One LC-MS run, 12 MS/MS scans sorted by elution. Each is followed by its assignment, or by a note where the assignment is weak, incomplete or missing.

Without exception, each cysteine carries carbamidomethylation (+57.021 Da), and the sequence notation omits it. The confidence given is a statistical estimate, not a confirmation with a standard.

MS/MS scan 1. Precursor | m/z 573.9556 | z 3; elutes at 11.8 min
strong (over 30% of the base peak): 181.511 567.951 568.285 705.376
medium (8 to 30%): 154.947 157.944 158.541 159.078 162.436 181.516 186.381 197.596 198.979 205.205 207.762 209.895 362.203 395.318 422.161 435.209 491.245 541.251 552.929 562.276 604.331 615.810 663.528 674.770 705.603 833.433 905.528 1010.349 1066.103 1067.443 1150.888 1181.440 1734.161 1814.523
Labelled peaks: 362.20 y_3 +SQK | 491.25 y_4 +E | 604.33 y_5 +I | 705.38 y_6 +T | 833.43 y_7 +Q | 435.21 b_7-18^2 | 567.95 precursor-18^3
Peptide call: EREKENTQTIESQK - 90%
Mass error: +0.9 ppm
Cleavages seen: 5 of 13
Protein: Dynein regulatory complex protein 1 (DRC1, P0DL09)
Residues: 301-314
Precursor neutral mass: 1718.845 Da

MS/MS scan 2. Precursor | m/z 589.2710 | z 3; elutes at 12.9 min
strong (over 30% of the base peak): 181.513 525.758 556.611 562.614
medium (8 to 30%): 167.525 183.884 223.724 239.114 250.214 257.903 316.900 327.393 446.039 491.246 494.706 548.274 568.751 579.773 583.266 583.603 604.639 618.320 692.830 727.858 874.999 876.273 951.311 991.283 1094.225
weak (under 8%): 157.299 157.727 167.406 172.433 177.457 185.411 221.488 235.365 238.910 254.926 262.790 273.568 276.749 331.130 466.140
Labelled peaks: nothing assigned
Peptide call: none found
Precursor neutral mass: 1764.791 Da

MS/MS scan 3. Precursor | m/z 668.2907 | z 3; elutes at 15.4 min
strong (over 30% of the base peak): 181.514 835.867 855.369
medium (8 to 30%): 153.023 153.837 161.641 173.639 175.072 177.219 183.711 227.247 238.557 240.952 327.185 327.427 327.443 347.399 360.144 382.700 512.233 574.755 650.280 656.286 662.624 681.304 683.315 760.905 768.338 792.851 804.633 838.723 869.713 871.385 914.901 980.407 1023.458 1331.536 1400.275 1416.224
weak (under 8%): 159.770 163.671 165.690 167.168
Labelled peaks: nothing assigned
Peptide call: no reliable match
Precursor neutral mass: 2001.850 Da

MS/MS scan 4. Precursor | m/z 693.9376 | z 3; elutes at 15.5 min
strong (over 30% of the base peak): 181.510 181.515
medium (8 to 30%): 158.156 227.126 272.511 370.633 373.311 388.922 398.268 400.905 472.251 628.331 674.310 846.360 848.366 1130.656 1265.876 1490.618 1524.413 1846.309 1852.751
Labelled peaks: 472.25 y_4 | 674.31 y_6 +DS | 846.36 y_8 +GD
Peptide call: DKNDNSNSDDEGDDSPEAR - 60%
Precursor neutral mass: 2078.791 Da

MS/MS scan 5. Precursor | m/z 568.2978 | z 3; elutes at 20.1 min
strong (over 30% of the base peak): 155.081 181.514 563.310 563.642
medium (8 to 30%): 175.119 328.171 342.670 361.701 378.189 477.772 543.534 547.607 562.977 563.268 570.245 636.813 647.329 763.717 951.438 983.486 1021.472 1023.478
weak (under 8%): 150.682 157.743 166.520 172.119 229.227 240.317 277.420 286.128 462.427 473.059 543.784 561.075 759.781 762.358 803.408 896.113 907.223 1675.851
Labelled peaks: nothing assigned
Peptide call: no peptide assigned
Precursor neutral mass: 1701.872 Da

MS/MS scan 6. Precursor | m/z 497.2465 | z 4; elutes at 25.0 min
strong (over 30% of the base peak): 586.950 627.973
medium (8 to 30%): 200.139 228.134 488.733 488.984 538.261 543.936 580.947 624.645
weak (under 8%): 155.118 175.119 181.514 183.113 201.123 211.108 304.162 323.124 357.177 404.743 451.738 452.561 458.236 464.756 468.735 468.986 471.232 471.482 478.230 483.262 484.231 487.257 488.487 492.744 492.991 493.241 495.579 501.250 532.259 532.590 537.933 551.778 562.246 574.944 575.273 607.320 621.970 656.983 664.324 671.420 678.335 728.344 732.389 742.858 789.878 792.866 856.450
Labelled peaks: 175.12 y_1 +R | 304.16 y_2 +E | 562.25 y_4 +EE | 451.74 y_7^2 +ALR | 487.26 y_8^2 +A | 551.78 y_9^2 +E | 458.24 y_11^3 +NR | 501.25 y_12^3 +E | 543.94 y_13^3 +Q | 586.95 y_14^3 +E | 624.65 y_15^3 +L | 468.74 y_15^4 | 228.13 b_2 +NL | 357.18 b_3 +E | 678.34 y_11-17^2 | 742.86 y_12-17^2 | 211.11 b_2-17 | 200.14 a_2 | 492.74 precursor-18^4 | 492.99 precursor-17^4 | 471.23 int NREA | 468.99 y_15^4 13C | 493.24 precursor-17^4 13C
Peptide call: NLEQENREAALREEER - 98%
Mass error: +0.3 ppm
Cleavages seen: 11 of 15
Protein: Uncharacterized protein (CHLRE_10g458600v5, A0A2K3DBQ1)
Residues: 62-77
Precursor neutral mass: 1984.957 Da

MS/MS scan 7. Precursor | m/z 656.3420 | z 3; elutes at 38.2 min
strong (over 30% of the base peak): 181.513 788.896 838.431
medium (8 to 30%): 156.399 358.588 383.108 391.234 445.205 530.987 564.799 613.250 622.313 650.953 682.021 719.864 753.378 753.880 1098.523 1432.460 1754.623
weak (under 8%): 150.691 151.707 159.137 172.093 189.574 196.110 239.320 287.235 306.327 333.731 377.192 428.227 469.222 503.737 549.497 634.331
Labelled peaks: 564.80 y_10^2 | 622.31 y_11^2 +D | 753.38 y_13^2 +YV | 788.90 y_14^2 +A | 838.43 y_15^2 +V | 391.23 b_3 +YKV | 428.23 int VDGR | 753.88 y_13^2 13C
Peptide call: YKVAYVDGRPEPVGNFR - 90%
Mass error: -1.0 ppm
Cleavages seen: 5 of 16
Protein: DNA topoisomerase I (CHLRE_03g178600v5, A0A2K3DXL6)
Residues: 246-262
Precursor neutral mass: 1966.004 Da

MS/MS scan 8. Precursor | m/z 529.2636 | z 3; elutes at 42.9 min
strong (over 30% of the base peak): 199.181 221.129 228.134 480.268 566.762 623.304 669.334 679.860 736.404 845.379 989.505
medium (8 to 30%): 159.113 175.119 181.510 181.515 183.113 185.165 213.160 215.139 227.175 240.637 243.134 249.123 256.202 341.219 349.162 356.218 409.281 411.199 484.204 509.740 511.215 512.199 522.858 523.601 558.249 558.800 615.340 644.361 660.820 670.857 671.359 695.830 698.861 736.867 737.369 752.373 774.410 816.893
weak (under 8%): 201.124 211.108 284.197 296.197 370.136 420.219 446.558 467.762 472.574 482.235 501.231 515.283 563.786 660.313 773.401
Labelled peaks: 175.12 y_1 +R | 989.51 y_9 | 563.79 y_10^2 +H | 669.33 y_12^2 +PN | 446.56 y_12^3 | 249.12 b_2 +TF | 660.82 y_12-17^2 | 221.13 a_2
Peptide call: TFPNHPFLAAEEGR - 25%
Precursor neutral mass: 1584.769 Da

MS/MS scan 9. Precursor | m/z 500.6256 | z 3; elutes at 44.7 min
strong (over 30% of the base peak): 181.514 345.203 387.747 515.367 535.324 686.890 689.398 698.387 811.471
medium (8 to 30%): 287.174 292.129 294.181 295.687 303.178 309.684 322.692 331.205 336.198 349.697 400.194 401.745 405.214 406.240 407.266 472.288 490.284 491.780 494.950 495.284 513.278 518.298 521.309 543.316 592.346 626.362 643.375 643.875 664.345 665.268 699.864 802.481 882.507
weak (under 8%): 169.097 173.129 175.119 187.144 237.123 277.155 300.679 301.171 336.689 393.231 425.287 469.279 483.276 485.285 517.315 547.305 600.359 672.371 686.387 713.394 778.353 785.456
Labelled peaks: nothing assigned
Peptide call: unknown
Precursor neutral mass: 1498.855 Da

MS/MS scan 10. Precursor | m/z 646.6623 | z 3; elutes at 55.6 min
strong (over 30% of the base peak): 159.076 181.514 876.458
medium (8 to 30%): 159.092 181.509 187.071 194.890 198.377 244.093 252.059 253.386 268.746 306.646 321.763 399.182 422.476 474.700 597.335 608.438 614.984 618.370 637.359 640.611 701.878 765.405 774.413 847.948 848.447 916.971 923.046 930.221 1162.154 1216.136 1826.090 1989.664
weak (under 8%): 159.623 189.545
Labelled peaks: 597.34 y_11^2 | 774.41 y_14^2 +EQP | 847.95 y_15^2 +F | 876.46 y_16^2 +G | 187.07 b_2 +DA | 244.09 b_3 +G | 765.41 y_14-18^2 | 159.08 a_2 | 848.45 y_15^2 13C
Peptide call: DAGFEQPHGPLTTGILER - 60%
Precursor neutral mass: 1936.965 Da

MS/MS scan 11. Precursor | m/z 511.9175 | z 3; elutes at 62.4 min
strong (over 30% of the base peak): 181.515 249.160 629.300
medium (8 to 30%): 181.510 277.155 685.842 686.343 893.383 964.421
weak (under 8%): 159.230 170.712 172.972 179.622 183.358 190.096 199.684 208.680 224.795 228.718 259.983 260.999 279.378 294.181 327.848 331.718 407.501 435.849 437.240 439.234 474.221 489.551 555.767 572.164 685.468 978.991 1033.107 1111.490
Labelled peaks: 294.18 y_2 +FK | 555.77 y_9^2 | 629.30 y_10^2 +F | 685.84 y_11^2 +I | 277.16 b_2 +YI | 249.16 a_2 | 686.34 y_11^2 13C
Peptide call: YIFDRDVMEAFK - 75%
Precursor neutral mass: 1532.731 Da

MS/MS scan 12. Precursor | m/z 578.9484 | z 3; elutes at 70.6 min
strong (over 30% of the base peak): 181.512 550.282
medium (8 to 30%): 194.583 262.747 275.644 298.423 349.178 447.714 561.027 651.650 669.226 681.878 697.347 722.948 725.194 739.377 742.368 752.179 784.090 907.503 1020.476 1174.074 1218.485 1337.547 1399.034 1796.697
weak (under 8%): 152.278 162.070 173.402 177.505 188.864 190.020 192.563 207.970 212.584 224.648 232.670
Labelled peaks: 550.28 y_4 | 275.64 y_4^2 | 697.35 y_5 +F | 349.18 y_5^2 | 1020.48 b_8-18
Peptide call: EEFVRDYVFPMFR - 60%
Precursor neutral mass: 1733.823 Da

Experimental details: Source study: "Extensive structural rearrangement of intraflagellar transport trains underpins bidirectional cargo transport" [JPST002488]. The biological source of the sample is Chlamydomonas reinhardtii. Deciliated cilia cross-linked in situ with 1 mM DSSO, acetone precipitated, reduced, alkylated, digested with trypsin/LysC, C18 desalted, fractionated by Superdex 30 size exclusion chromatography; Orbitrap Eclipse LC-MS with FAIMS at several compensation voltages. The proteins underwent trypsin digestion. Instrument of acquisition: Orbitrap Eclipse.